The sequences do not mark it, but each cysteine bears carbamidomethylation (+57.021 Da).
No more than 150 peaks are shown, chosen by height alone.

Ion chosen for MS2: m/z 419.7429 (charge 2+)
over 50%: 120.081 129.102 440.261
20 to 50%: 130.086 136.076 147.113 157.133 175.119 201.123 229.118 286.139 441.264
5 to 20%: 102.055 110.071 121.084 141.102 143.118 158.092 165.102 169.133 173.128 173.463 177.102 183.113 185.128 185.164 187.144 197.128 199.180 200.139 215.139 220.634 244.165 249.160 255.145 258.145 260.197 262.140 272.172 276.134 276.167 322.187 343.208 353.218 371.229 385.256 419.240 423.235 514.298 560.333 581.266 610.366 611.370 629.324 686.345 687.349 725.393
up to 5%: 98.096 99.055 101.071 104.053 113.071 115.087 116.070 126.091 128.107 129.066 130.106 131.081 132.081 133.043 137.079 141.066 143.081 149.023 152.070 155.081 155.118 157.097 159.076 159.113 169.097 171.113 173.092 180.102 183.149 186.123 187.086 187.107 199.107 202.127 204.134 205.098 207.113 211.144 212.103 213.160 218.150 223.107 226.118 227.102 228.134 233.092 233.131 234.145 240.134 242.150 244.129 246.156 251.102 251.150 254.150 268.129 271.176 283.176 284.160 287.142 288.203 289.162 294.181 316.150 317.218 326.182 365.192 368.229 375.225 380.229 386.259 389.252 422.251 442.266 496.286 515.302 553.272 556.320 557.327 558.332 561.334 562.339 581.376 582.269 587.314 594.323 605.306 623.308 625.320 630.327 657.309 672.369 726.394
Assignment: LDGIPPAR - very likely, 95%
Mods: none; Precursor mass error: +0.5 ppm; Bond coverage: 7 of 7; Order taken from the database: none
Peaks accounted for: 175.12 = y1 | 246.16 = y2 | 343.21 = y3 | 440.26 = y4 | 220.63 = y4^2 | 610.37 = y6 | 725.39 = y7 | 229.12 = b2 | 286.14 = b3 | 158.09 = y1-17 | 326.18 = y3-17 | 422.25 = y4-18 | 423.24 = y4-17 | 268.13 = b3-18 | 201.12 = a2 | 258.15 = a3 | 202.13 = a2 iso1 | 287.14 = b3 iso1 | 441.26 = y4 iso1 | 442.27 = y4 iso2 | 611.37 = y6 iso1 | 726.39 = y7 iso1

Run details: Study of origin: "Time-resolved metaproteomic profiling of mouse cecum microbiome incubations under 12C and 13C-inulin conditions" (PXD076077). Proteins were proteolysed with trypsin. MS instrument: Orbitrap Fusion | fragmentation: HCD.